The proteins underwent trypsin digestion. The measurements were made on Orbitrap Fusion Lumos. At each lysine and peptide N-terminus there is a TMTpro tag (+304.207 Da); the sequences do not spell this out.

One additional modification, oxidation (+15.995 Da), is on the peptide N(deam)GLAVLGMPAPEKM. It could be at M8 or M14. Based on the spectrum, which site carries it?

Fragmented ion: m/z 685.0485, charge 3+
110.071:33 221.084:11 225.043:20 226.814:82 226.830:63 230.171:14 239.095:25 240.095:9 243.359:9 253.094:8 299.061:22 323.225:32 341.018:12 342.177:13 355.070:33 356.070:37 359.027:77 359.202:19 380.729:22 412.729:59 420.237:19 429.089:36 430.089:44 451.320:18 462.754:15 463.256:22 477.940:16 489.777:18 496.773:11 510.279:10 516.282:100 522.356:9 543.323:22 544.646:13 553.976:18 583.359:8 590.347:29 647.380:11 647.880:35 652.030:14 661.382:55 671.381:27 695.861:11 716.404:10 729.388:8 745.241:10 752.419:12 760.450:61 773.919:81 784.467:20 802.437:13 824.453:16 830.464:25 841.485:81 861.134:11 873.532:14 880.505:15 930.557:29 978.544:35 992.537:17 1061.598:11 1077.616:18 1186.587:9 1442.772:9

Compatible with y4(2+) at 412.729, y4 at 824.453 and y6 at 992.537: M14. Not compatible: M8. site: M14 | peptide: N(deam)GLAVLGMPAPEKM(ox).

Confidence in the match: highly likely, 95%
Lower-ranked matches: N(deam)GLAVLGMPAP(ox)EKM (less likely, 5%)
Labelled peaks, taking the likeliest candidate:
* 380.729 = y4-CH4SO(2+)
* 412.729 = y4(2+)
* 420.237 = b1
* 496.773 = y6(2+)
* 590.347 = b3
* 661.382 = b4
* 760.450 = b5
* 824.453 = y4
* 873.532 = b6
* 930.557 = b7
* 992.537 = y6
* 1061.598 = b8